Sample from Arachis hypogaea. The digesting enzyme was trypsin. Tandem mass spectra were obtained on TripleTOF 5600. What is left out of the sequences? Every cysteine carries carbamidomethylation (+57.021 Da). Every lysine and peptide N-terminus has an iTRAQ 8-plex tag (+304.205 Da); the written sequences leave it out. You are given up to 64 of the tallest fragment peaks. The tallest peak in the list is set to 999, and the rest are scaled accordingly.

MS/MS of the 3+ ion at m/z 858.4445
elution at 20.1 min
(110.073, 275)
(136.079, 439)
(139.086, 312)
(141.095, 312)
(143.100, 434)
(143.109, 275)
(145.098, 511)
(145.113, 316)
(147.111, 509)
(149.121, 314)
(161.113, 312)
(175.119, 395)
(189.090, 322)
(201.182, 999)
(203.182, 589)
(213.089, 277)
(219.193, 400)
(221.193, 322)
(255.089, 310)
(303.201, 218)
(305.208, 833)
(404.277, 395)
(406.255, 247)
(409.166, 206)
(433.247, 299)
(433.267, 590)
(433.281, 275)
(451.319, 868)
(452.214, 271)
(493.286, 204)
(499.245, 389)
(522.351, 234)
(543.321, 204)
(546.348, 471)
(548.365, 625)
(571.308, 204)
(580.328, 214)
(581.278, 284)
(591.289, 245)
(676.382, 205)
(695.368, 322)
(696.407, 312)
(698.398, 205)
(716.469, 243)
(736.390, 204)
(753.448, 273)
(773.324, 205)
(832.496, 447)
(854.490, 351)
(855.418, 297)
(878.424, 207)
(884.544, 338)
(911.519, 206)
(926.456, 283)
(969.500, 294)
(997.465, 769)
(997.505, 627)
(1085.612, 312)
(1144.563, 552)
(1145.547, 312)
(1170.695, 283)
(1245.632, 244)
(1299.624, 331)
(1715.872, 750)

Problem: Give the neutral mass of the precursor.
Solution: 2572.312 Da, calculated as (m/z − 1.00728) × 3.

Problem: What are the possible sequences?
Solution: TTTSCAAFLANYNTGSSAK [0.99]

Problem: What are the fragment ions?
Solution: 406.255 b1, 451.319 y1, 522.351 y2, 696.407 y4, 753.448 y5, 854.490 y6, 855.418 b5, 926.456 b6, 969.500 a7, 997.505 b7, 1144.563 b8, 1245.632 y9, 1299.624 y10-NH3

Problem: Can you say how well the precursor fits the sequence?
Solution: Calculated m/z: 858.4424; error: +2.5 ppm.

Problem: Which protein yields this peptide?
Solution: Beta-galactosidase (Ahy_B03g065704, A0A445A266), residues 364 to 382; the same sequence is also encoded elsewhere (other genes: 1).